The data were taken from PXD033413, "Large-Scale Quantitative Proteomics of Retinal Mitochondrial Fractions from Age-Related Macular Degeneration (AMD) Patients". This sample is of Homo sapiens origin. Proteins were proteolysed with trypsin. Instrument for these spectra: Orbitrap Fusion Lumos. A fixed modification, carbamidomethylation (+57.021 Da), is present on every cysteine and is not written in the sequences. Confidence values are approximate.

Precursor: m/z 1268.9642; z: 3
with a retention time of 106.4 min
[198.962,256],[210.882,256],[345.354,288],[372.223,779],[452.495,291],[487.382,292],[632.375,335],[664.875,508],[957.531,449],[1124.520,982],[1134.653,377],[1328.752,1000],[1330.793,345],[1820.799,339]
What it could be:
1) SHSLDDLQVEPGAEQDVPTEVTEPPPQIVPEVPQK (confidence 60%)
Observed mass: 3803.871 Da
Explained peaks:
ion	m/z
y(3)	372.223
y(10)	1134.653
y(12)	1328.752
y(12)²⁺	664.875
b(10)	1124.520
b(17)	1820.799
int. PPPQIV	632.375